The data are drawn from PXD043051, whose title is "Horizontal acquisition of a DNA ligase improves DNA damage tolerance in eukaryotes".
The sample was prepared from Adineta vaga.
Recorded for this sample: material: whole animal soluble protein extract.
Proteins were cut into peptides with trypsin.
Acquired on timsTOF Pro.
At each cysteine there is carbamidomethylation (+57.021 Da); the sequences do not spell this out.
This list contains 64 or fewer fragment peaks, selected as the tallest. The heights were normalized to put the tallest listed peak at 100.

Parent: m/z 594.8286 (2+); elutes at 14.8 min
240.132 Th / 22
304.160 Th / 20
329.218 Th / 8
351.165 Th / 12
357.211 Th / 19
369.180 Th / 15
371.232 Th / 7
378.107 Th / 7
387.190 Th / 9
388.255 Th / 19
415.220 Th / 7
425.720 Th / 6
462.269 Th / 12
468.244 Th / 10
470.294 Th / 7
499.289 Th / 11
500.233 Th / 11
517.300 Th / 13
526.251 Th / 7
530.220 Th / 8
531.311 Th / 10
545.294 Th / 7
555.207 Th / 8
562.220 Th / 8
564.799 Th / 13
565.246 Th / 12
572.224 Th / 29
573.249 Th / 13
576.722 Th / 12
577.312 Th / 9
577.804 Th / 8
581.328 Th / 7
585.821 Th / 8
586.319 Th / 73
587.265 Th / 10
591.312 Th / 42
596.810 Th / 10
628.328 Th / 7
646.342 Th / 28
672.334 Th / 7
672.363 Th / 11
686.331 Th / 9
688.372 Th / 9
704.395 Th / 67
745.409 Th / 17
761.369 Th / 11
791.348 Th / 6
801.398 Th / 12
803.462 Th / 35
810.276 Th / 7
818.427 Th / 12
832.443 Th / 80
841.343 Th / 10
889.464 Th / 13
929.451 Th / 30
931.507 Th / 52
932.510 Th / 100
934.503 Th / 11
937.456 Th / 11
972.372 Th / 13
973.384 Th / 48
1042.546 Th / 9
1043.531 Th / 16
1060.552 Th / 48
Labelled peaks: 388.255 -> y3 | 517.300 -> y4 | 646.342 -> y5 | 745.409 -> y6 | 832.443 -> y7 | 931.507 -> y8 | 1060.552 -> y9 | 357.211 -> b3 | 672.363 -> b6 | 801.398 -> b7 | 929.451 -> b8 | 1042.546 -> b9 | 371.232 -> y3-NH3 | 499.289 -> y4-H2O | 628.328 -> y5-H2O | 1043.531 -> y9-NH3 | 240.132 -> b2-H2O | 329.218 -> a3 | 585.821 -> prec-H2O^2 | 586.319 -> prec-NH3^2 | 415.220 -> int EVSV | 500.233 -> int EEQI
Possible identities:
* KEVSVEEQIK (99%)
Modified residues: none
Chemical formula: C51H89N13O19
Calculated monoisotopic mass: 1187.6398 Da
Error: +2.4 ppm
Explained intensity: 43%
Bond coverage: 9 of 9
Measured neutral mass: 1187.643 Da
Order not shown by the fragments: none